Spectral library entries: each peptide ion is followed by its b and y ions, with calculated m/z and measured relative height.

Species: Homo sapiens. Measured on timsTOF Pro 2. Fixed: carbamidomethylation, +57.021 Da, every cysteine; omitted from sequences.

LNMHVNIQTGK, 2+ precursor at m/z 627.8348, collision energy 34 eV
[228.134, 84] (b2), [305.182, 14] (y3), [433.241, 30] (y4), [496.234, 86] (b4), [546.325, 12] (y5),
[595.302, 77] (b5), [660.367, 100] (y6), [709.345, 35] (b6), [759.436, 62] (y7), [822.429, 32] (b7),
[896.495, 41] (y8), [1027.535, 33] (y9)

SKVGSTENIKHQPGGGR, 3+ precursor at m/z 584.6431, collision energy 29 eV
[315.203, 20] (b3), [346.183, 67] (y4), [372.224, 59] (b4), [418.728, 64] (y8^2+), [443.236, 66] (y5),
[532.291, 17] (y10^2+), [560.304, 17] (b6), [571.295, 49] (y6), [596.813, 32] (y11^2+), [647.337, 64] (y12^2+),
[655.347, 35] (b12^2+), [690.853, 45] (y13^2+), [708.354, 9] (y7), [719.363, 100] (y14^2+), [760.894, 23] (b15^2+),
[768.898, 61] (y15^2+), [803.389, 39] (b8), [836.449, 45] (y8), [1044.568, 18] (b10), [1181.627, 63] (b11),
[1293.666, 24] (y12)

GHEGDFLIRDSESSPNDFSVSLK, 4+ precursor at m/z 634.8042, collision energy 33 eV
[324.130, 95] (b3), [347.229, 43] (y3), [503.764, 46] (y9^2+), [533.329, 46] (y5), [570.775, 84] (b10^2+),
[614.291, 20] (b11^2+), [722.329, 100] (b13^2+), [795.425, 41] (y7), [909.468, 48] (y8)

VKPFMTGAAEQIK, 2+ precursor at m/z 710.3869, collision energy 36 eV
[228.171, 28] (b2), [260.197, 8] (y2), [388.255, 14] (y3), [472.292, 13] (b4), [517.298, 29] (y4),
[588.335, 37] (y5), [603.332, 9] (b5), [659.372, 21] (y6), [704.380, 5] (b6), [716.394, 55] (y7),
[761.401, 11] (b7), [817.441, 58] (y8), [903.476, 3] (b9), [948.482, 53] (y9), [1032.518, 14] (b10),
[1095.550, 19] (y10), [1160.577, 12] (b11), [1192.603, 100] (y11), [1273.661, 3] (b12)

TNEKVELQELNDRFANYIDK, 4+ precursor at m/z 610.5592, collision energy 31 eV
[345.140, 43] (b3), [473.235, 45] (b4), [513.772, 78] (y8^2+), [538.287, 60] (y4), [572.304, 55] (b5),
[628.307, 36] (y10^2+), [652.330, 41] (y5), [684.849, 100] (y11^2+), [701.346, 36] (b6), [749.370, 22] (y12^2+),
[814.430, 17] (b7), [870.436, 19] (y7), [1255.607, 71] (y10)

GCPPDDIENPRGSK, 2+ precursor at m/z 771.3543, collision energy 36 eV
[218.059, 18] (b2), [315.112, 100] (b3), [544.320, 47] (y5), [642.219, 15] (b6), [658.363, 33] (y6),
[787.406, 62] (y7), [900.490, 67] (y8), [1015.517, 14] (y9), [1130.544, 60] (y10), [1227.596, 29] (y11),
[1324.649, 68] (y12)

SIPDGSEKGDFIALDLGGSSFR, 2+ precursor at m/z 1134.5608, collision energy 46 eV
[409.219, 97] (y3), [557.257, 69] (b6), [686.299, 16] (b7), [838.405, 19] (y8), [951.489, 16] (y9),
[986.443, 100] (b10), [1133.511, 78] (b11), [1135.611, 17] (y11), [1282.679, 16] (y12), [1317.632, 19] (b13),
[1397.706, 86] (y13)

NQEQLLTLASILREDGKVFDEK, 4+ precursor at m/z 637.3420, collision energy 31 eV
[243.109, 26] (b2), [276.155, 30] (y2), [372.151, 12] (b3), [411.721, 9] (y7^2+), [500.210, 47] (b4),
[538.251, 46] (y4), [611.807, 39] (y10^2+), [613.294, 10] (b5), [637.319, 100] (y5), [668.349, 21] (y11^2+),
[724.891, 37] (y12^2+), [726.378, 14] (b6), [768.407, 64] (y13^2+), [803.925, 19] (y14^2+), [827.426, 26] (b7),
[860.467, 56] (y15^2+), [910.991, 24] (y16^2+), [1024.075, 34] (y18^2+)

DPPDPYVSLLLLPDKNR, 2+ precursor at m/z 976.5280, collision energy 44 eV
[425.167, 32] (b4), [532.284, 37] (y4), [629.337, 32] (y5), [685.283, 53] (b6), [742.421, 100] (y6),
[784.351, 11] (b7), [855.505, 40] (y7), [1081.673, 11] (y9), [1168.705, 11] (y10), [1210.635, 11] (b11),
[1267.773, 46] (y11), [1527.889, 11] (y13)

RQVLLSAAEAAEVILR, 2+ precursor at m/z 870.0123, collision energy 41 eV
[285.167, 39] (b2), [384.235, 93] (b3), [497.319, 26] (b4), [500.355, 40] (y4), [610.404, 37] (b5),
[629.398, 81] (y5), [768.473, 40] (b7), [771.472, 40] (y7), [839.510, 19] (b8), [900.515, 18] (y8),
[968.552, 51] (b9), [1129.621, 40] (y11), [1239.669, 21] (b12), [1355.789, 79] (y13), [1454.858, 100] (y14)

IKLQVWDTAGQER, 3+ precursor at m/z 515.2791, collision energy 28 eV
[280.643, 7] (y5^2+), [355.270, 35] (b3), [432.220, 33] (y3), [483.329, 41] (b4), [489.242, 100] (y4),
[492.779, 58] (b8^2+), [528.298, 22] (b9^2+), [560.279, 43] (y5), [582.397, 9] (b5), [620.838, 17] (b11^2+),
[661.326, 26] (y6), [768.477, 18] (b6), [776.353, 49] (y7), [883.504, 20] (b7), [1061.501, 52] (y9),
[1189.560, 7] (y10), [1302.644, 9] (y11)

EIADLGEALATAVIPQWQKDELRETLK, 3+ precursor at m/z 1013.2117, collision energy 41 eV
[429.198, 17] (b4), [542.282, 24] (b5), [566.322, 18] (y9^2+), [728.346, 18] (b7), [799.383, 57] (b8),
[835.947, 60] (y13^2+), [892.489, 16] (y14^2+), [942.023, 100] (y15^2+), [977.541, 34] (y16^2+), [983.504, 14] (b10),
[1028.065, 39] (y17^2+), [1063.584, 17] (y18^2+), [1120.126, 19] (y19^2+), [1155.644, 8] (y20^2+), [1248.677, 69] (y22^2+),
[1254.658, 16] (b13), [1362.732, 42] (y24^2+), [1398.250, 42] (y25^2+), [1670.886, 9] (y13)

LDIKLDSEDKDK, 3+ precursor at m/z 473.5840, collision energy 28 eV
[229.118, 45] (b2), [262.140, 15] (y2), [361.172, 29] (y6^2+), [390.235, 48] (y3), [470.297, 27] (b4),
[475.227, 26] (y8^2+), [505.262, 32] (y4), [539.275, 100] (y9^2+), [595.817, 83] (y10^2+), [634.304, 6] (y5),
[636.820, 47] (b11^2+), [653.330, 38] (y11^2+), [698.408, 14] (b6), [721.336, 27] (y6), [836.363, 53] (y7),
[949.447, 69] (y8), [1029.510, 21] (b9), [1077.542, 13] (y9)

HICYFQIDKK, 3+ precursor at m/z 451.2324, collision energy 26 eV
[390.235, 73] (y3), [411.181, 25] (b3), [503.319, 14] (y4), [574.244, 100] (b4), [631.377, 16] (y5)